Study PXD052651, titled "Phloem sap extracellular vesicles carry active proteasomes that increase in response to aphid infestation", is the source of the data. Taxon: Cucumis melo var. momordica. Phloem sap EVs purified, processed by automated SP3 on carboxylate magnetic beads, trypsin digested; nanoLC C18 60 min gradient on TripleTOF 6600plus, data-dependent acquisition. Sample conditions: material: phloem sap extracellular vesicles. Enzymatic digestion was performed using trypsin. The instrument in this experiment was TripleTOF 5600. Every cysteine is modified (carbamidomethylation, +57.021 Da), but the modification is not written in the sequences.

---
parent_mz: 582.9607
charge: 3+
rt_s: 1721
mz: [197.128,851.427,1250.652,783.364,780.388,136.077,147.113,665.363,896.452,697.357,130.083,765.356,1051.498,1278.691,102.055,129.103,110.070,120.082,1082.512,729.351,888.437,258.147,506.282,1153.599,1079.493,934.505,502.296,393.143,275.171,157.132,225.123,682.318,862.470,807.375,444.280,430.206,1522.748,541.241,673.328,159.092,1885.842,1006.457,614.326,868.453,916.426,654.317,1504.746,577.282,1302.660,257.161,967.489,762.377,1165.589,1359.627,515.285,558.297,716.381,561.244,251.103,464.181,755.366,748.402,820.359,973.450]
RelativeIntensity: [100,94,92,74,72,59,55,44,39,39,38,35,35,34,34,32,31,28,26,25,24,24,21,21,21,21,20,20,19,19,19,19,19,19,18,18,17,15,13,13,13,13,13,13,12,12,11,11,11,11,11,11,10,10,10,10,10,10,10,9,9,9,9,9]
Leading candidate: [-17.0265]-QLEDGRTLADYNIQK
Match probability: 0.99
Elemental formula: C75H119N21O27 | Precursor error: +1.1 ppm | Intensity explained: 62% | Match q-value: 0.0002 | Neutral mass: 1745.860 Da | Order not shown by the fragments: Q1-L2, G5-R6
Assigned peaks:
  147.113 y1
  275.171 y2
  502.296 y4
  665.363 y5
  780.388 y6
  851.427 y7
  1278.691 y11
  697.357 y12(2+)
  1522.748 y13
  225.123 b2
  682.318 b6
  783.364 b7
  896.452 b8
  967.489 b9
  1082.512 b10
  1359.627 b12
  129.103 y1-18
  257.161 y2-18
  258.147 y2-17
  762.377 y6-18
  1504.746 y13-18
  765.356 b7-18
  197.128 a2
  654.317 a6
  755.366 a7
  868.453 a8
  577.282 precursor-17(3+)
  393.143 internal DYN
  430.206 internal DGRT
  464.181 internal ADYN
  102.055 E immonium
  136.077 Y immonium